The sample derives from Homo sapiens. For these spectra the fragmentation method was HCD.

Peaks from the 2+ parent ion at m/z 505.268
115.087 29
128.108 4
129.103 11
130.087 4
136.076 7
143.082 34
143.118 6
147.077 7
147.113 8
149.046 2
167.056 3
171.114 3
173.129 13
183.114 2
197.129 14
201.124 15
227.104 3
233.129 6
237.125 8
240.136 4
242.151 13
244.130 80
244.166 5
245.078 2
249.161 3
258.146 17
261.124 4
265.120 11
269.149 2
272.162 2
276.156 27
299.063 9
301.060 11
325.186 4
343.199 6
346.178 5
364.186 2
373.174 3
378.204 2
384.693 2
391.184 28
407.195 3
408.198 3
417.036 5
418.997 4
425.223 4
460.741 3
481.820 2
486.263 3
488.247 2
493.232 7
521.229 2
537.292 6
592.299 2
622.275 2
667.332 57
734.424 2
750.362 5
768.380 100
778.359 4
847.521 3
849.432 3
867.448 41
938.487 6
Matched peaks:
147.113  y1
276.156  y2
391.184  y3
667.332  y5
768.380  y6
384.693  y6^2
867.448  y7
938.487  y8
143.082  b2
242.151  b3
343.199  b4
129.103  y1-18
130.087  y1-17
258.146  y2-18
373.174  y3-18
486.263  y4-18
750.362  y6-18
849.432  y7-18
425.223  y7-18^2
460.741  y8-18^2
325.186  b4-18
488.247  b5-18
115.087  a2
143.118  internal-AV-28
171.114  internal-AV
173.129  internal-VT-28
183.114  internal-VT-18
201.124  internal-VT
237.125  internal-TY-28
245.078  internal-DE
265.120  internal-TY
272.162  internal-AVT
346.178  internal-VTY-18
364.186  internal-VTY
378.204  internal-TYI
493.232  internal-TYID
521.229  internal-YIDE
136.076  imm(Y)
Candidates, best first:
* AAVTYIDEK [confident, 99%]
Intensity explained: 72%
Source protein: Serine/threonine-protein kinase PLK1 (PLK1, P53350)
Residues: 548-556
Measured neutral mass: 1008.521 Da
Order not shown by the fragments: Y5-I6